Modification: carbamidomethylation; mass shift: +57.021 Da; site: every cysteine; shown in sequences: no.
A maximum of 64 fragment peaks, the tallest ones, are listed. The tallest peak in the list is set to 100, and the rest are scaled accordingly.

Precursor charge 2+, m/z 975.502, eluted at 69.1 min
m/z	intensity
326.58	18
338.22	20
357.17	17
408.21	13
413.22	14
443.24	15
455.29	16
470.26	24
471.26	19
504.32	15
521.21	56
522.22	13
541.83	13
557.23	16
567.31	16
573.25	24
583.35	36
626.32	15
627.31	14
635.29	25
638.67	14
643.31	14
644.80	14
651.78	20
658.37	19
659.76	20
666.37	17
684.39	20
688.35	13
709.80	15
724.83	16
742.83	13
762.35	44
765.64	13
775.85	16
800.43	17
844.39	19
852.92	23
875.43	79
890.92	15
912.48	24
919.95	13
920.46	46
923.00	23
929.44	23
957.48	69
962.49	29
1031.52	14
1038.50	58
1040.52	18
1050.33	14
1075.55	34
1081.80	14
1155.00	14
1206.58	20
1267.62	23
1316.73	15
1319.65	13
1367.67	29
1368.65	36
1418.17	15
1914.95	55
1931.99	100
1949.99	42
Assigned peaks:
- internal LDQ, 357.17
- b4, 470.26
- y4, 521.21
- b5, 583.35
- b6-H2O, 666.37
- b6, 684.39
- y6, 762.35
- y7, 875.43
- b8, 912.48
- y8, 1038.50
- b9, 1075.55
- b11, 1316.73
- y11, 1367.67
- precursor, 1949.99
Peptide candidates:
1) LLDQLTDIYLQLDCAR (99%)
PTMs: only the fixed ones | Molecular formula: C85H140N22O28S | Matched intensity: 32% | Bond coverage: 8 of 15 | From protein: Ubiquitin conjugation factor E4 B (UBE4B, O95155) | Residues: 1151-1166 | Taxon: Homo sapiens | Measured neutral mass: 1948.989 Da

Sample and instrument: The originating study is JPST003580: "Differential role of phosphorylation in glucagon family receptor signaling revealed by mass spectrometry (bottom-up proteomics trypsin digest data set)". The sample was sourced from Homo sapiens. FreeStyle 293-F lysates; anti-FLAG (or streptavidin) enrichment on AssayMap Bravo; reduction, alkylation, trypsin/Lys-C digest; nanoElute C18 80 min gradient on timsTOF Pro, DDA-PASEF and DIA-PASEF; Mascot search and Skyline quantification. Recorded for this sample: strain: FreeStyle 293-F; material: cells; treatment: vehicle (DMSO); time: 10 min. Proteolysis: trypsin.